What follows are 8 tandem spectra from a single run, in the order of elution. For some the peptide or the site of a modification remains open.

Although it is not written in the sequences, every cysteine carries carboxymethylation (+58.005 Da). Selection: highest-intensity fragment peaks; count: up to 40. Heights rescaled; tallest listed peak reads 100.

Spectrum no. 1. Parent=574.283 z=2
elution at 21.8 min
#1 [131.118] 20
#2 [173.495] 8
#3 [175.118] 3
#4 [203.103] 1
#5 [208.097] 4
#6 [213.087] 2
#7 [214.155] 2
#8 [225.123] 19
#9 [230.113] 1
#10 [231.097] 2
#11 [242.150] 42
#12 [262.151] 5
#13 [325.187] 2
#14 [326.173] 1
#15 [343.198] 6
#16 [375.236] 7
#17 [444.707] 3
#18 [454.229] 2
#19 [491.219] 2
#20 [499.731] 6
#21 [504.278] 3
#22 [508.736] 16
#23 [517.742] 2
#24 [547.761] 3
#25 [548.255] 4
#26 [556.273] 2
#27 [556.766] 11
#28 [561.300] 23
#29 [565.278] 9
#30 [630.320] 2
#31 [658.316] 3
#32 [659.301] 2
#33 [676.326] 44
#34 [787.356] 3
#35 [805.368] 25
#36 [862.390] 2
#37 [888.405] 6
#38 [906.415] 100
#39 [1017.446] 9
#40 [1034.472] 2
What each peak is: -
Likeliest peptide: none found
Precursor neutral mass: 1146.551 Da

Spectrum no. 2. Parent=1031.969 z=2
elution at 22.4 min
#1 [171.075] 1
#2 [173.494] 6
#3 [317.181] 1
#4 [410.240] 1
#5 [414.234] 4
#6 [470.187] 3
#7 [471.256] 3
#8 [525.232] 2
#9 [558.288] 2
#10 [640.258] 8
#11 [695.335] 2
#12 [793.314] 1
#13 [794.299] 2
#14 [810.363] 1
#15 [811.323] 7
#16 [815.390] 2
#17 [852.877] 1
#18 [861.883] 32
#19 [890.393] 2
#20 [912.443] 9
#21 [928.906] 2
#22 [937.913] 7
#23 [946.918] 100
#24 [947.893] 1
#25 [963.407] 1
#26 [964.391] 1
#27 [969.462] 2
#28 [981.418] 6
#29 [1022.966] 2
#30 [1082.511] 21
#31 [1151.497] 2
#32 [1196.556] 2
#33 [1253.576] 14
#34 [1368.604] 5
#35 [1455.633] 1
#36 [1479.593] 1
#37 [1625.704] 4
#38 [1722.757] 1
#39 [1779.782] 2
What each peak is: -
Likeliest peptide: no reliable match
Precursor neutral mass: 2061.923 Da

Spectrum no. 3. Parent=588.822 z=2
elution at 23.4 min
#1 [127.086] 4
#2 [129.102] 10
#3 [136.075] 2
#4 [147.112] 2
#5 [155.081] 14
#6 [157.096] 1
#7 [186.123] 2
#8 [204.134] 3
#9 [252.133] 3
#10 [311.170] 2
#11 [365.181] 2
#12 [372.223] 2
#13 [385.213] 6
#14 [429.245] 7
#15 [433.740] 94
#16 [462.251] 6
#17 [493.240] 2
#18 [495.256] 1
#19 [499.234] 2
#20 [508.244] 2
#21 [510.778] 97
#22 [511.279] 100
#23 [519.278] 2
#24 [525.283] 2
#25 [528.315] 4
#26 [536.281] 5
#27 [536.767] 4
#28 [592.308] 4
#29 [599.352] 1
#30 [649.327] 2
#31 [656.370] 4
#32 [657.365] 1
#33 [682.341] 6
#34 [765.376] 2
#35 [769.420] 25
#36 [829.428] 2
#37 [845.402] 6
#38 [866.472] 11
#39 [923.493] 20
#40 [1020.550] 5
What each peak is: -
Likeliest peptide: not identified
Precursor neutral mass: 1175.629 Da

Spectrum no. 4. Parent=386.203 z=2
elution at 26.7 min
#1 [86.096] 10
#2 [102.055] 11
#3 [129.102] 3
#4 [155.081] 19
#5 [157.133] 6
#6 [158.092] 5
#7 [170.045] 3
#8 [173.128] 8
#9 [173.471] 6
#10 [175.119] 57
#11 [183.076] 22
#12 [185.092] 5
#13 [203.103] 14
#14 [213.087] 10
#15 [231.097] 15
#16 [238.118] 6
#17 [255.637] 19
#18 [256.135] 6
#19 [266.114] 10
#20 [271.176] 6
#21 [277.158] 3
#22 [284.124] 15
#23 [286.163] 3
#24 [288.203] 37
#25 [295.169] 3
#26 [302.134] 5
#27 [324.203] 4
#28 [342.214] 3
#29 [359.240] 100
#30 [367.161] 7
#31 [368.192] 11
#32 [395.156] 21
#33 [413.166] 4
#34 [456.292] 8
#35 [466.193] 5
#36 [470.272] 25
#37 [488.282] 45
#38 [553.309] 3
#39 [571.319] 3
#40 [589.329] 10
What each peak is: y1 +R 175.119, y2 +I 288.203, y3 +A 359.240, y4 +E 488.282, y5 +T 589.329, y5++ 295.169, b2 +(pyro)-QA 183.076, b3 +T 284.124, b4 +E 413.166, y1-NH3 158.092, y2-NH3 271.176, y3-NH3 342.214, y4-H2O 470.272, y5-H2O 571.319, y5-H2O++ 286.163, b3-H2O 266.114, b4-H2O 395.156, b5-H2O 466.193, a2 155.081, internal TE-CO 203.103, internal TE-H2O 213.087, internal TE 231.097, internal ATE 302.134, imm L/I 86.096, imm E 102.055
Likeliest peptide: (pyro)-QATEAIR 0.90
Calculated mass: 770.3923 Da
Matched intensity: 82%
Precursor neutral mass: 770.391 Da

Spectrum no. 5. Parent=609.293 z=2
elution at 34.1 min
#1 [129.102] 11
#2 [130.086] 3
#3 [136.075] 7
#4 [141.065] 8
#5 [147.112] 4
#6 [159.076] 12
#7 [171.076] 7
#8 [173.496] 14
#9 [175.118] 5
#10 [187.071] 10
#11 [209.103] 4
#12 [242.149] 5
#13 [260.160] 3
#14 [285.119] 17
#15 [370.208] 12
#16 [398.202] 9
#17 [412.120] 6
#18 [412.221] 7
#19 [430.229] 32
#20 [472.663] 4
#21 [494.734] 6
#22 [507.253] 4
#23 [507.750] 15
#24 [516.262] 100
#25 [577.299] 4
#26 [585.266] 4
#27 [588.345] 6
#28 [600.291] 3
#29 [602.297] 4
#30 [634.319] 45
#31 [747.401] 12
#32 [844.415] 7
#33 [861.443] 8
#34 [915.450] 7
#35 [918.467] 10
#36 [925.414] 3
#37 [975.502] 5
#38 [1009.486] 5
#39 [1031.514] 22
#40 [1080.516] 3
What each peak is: -
Likeliest peptide: not identified
Precursor neutral mass: 1216.571 Da

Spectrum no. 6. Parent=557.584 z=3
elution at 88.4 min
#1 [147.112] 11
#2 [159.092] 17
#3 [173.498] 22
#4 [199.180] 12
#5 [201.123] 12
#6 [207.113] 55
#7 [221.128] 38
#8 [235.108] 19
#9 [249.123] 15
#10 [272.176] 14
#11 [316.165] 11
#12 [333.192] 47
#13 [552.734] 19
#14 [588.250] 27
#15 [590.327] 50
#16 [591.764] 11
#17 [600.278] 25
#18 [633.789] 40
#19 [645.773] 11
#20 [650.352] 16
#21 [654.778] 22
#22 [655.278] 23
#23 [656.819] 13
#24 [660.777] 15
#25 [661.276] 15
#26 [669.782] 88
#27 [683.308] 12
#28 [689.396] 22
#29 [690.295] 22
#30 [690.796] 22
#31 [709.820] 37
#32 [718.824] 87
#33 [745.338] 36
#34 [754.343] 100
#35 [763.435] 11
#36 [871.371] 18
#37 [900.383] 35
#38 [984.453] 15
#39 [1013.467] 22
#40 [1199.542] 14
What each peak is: -
Likeliest peptide: no confident match
Precursor neutral mass: 1669.730 Da

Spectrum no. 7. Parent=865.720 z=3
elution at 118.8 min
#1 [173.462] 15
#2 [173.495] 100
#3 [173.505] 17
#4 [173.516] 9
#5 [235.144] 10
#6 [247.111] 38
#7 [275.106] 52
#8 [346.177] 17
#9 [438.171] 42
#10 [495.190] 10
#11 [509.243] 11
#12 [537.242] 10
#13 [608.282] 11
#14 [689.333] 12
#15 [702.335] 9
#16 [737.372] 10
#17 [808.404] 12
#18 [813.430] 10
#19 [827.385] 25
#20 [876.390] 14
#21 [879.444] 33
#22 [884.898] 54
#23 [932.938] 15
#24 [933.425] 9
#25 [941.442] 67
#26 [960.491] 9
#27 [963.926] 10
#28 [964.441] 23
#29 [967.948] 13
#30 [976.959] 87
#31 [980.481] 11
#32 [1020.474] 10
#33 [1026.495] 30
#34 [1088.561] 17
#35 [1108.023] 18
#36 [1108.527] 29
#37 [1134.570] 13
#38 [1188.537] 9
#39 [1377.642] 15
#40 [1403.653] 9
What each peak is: y6++ 346.177, b3 +CYL 438.171, b4 +V 537.242, y10-NH3 1188.537, a4 509.243
Likeliest peptide: CYLVSCPHKENCQPKQMGSIR 0.40
Precursor neutral mass: 2594.138 Da

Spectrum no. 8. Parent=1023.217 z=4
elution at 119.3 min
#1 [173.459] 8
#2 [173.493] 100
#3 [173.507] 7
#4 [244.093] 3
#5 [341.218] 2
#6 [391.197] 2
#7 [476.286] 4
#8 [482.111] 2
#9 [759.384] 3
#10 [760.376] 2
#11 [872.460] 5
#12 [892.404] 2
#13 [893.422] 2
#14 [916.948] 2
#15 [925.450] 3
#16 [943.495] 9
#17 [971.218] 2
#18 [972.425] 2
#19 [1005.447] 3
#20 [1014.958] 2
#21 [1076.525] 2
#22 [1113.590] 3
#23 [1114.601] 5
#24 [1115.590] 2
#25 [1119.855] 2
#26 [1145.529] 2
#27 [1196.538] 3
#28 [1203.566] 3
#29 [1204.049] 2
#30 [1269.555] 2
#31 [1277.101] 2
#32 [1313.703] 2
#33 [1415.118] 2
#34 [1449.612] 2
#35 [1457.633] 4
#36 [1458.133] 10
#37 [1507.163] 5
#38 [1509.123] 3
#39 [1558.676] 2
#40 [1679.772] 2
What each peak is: -
Likeliest peptide: unassigned
Precursor neutral mass: 4088.839 Da

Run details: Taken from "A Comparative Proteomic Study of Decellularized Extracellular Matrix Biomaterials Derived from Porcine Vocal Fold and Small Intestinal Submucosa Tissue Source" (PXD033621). This sample is of Sus scrofa origin. Vocal fold dECM made by NaCl lysis, nuclease and isopropanol washes, then cryomilling. Lysates run as a single stacking gel band, reduced with DTT, alkylated with iodoacetic acid, trypsin digested. Nano-LC C18 3 h gradient, Orbitrap Fusion, HCD top speed. Experimental condition: material: vocal fold; treatment: native (not decellularized). The enzyme used for digestion was trypsin. Which instrument? Orbitrap Fusion.